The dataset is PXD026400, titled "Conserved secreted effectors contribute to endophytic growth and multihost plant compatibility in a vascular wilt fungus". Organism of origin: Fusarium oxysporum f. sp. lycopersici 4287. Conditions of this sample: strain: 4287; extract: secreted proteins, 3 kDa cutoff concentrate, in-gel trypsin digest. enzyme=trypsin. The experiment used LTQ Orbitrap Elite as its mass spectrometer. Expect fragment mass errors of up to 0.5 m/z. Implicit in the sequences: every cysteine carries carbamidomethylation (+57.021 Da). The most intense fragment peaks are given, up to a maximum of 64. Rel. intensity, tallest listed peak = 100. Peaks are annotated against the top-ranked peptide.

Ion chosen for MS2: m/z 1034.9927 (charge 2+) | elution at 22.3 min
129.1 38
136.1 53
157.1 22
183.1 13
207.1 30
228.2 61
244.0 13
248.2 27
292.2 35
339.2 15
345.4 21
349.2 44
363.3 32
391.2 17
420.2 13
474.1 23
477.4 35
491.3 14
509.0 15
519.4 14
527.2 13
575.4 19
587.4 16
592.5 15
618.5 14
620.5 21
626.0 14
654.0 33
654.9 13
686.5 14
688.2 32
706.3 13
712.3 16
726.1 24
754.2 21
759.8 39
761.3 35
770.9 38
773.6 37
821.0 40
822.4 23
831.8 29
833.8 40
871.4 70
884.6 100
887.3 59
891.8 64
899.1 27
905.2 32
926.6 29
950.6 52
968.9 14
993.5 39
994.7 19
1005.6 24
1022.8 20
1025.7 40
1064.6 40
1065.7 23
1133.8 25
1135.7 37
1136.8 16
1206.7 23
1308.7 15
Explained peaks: 248.2 y2 +TK, 349.2 y3 +T, 477.4 y4 +K, 592.5 y5 +D, 706.3 y6 +N, 993.5 y9 +GET, 1064.6 y10 +A, 1135.7 y11 +A, 1206.7 y12 +A, 157.1 b2 +GV, 228.2 b3 +A, 391.2 b4 +Y, 519.4 b5 +Q, 1005.6 b10, 575.4 y5-NH3, 129.1 a2, 363.3 a4, 491.3 a5, 1025.7 p-H2O 2+, 136.1 imm(Y), 994.7 y9 13C, 1065.7 y10 13C, 1136.8 y11 13C
Sequences that fit:
  GVAYQQDTAAAGETNDKTTK	0.99
PTMs: none; Chemical formula: C85H137N25O35; Error: -0.0 ppm; Explained intensity: 36%; Bond coverage: 13 of 19; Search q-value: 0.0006; Protein: 1,3-beta-glucanosyltransferase (FOXG_18811, A0A0J9UNY6); Position in protein: 41-60; Measured neutral mass: 2067.971 Da